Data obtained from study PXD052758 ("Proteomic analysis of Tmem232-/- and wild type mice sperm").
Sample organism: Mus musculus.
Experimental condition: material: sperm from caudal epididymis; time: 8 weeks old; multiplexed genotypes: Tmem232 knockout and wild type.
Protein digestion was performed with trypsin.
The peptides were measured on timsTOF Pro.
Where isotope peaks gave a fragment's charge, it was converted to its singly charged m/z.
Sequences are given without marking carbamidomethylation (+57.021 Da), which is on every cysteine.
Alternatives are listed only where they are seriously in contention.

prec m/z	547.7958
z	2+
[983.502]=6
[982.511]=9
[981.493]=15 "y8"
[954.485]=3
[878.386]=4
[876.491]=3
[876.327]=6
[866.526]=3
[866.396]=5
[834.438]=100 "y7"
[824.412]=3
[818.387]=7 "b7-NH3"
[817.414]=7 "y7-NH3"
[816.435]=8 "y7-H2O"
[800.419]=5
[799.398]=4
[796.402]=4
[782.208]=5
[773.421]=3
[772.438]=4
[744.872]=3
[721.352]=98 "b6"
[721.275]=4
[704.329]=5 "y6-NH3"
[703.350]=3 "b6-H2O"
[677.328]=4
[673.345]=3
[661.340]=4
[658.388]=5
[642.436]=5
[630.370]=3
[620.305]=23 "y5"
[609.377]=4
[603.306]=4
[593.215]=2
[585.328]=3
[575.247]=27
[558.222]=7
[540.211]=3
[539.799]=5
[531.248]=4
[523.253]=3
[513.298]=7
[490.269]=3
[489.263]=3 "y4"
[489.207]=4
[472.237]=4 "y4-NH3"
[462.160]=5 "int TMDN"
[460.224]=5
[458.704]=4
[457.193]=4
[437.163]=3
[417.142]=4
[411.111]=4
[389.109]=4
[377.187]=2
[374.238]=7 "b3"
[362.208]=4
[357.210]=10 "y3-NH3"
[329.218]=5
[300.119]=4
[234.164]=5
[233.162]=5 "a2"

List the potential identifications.
LFLTMDNLK, probability 99%

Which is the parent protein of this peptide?
Cation channel sperm-associated auxiliary subunit beta (Catsperb, A2RTF1), residues 49 to 57.